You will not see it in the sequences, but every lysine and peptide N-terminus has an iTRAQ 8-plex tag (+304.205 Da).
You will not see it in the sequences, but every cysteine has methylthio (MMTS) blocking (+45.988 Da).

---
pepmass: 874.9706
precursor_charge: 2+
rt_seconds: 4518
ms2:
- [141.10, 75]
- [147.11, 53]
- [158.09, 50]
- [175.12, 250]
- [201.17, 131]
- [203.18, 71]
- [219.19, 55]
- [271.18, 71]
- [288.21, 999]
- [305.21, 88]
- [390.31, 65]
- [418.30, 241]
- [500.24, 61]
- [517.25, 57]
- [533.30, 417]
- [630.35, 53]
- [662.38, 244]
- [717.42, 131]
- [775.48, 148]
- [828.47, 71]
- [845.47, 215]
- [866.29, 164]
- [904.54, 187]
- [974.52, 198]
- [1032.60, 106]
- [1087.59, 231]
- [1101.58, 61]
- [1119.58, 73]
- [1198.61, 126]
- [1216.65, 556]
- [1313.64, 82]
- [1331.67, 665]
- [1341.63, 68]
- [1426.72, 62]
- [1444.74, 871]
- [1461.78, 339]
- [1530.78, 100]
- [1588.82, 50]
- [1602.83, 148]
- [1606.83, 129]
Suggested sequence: IDELEQSINDLR
ID confidence: confident, 99%
PTMs: only the fixed ones | Elemental formula: C67[13C]7H125N20[15N]O27 | Share of listed intensity explained: 87% | Backbone bonds with an ion: 10 of 11 | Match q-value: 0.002 | Neutral mass: 1747.927 Da
Peaks accounted for: 158.09 (y1-NH3); 175.12 (y1); 271.18 (y2-NH3); 288.21 (y2); 390.31 (a1); 418.30 (b1); 500.24 (y4-NH3); 517.25 (y4); 533.30 (b2); 630.35 (y5); 662.38 (b3); 717.42 (y6); 775.48 (b4); 828.47 (y7-NH3); 845.47 (y7); 866.29 (prec-H2O++); 904.54 (b5); 974.52 (y8); 1032.60 (b6); 1087.59 (y9); 1101.58 (b7-H2O); 1119.58 (b7); 1198.61 (y10-H2O); 1216.65 (y10); 1313.64 (y11-H2O); 1331.67 (y11); 1444.74 (b10-NH3); 1461.78 (b10)

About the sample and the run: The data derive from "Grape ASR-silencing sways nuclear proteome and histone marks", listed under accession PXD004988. Organism of origin: Vitis vinifera. Sample details: strain: 41B embryogenic cell line; material: nuclei of embryogenic suspension cells; medium: half-strength MS medium with glycerol, maltose and naphthoxyacetic acid; extract: NaCl fraction (nucleosolic proteins); itraq mix: wild type (4 channels) and VvMSA-RNAi (4 channels). Protein digestion was performed with trypsin. Instrument = LTQ Orbitrap Velos. MS2 resolution: low (0.5 m/z tolerance).